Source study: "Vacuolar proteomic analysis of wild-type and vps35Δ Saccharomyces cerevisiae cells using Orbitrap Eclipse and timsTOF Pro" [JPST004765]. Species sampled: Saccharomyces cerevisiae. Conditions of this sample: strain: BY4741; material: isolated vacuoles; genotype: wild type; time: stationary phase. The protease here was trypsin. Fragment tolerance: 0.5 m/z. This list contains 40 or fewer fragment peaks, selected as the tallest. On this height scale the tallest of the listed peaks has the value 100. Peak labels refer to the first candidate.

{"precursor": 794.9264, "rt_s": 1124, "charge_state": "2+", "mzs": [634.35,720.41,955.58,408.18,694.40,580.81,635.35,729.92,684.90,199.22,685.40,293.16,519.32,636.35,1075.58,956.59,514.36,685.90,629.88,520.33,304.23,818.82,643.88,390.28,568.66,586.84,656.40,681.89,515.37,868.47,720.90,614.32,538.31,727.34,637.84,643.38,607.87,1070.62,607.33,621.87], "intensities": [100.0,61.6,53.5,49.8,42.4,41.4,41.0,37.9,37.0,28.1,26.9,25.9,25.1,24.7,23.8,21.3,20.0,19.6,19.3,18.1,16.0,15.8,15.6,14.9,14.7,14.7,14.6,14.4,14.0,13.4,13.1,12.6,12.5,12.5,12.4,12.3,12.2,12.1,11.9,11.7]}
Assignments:
- 304.23: y3 +TAL
- 514.36: y5 +PI
- 643.38: y6 +E
- 955.58: y9 +PSK
- 1070.62: y10 +D
- 681.89: y12^2+ +YE
- 390.28: b3 +IIY
- 519.32: b4 +E
- 634.35: b5 +D
- 1075.58: b9
- 538.31: b9^2+
- 586.84: b10^2+ +P
- 199.22: a2
- 635.35: b5 iso1
- 956.59: y9 iso1
First choice: IIYEDPSKEPITAL
Estimated confidence: 99%
Calculated monoisotopic mass: 1587.8396 Da; Backbone bonds with an ion: 8 of 13; From protein: E3 ubiquitin-protein ligase PEP5 (PEP5, P12868); Location: 169-182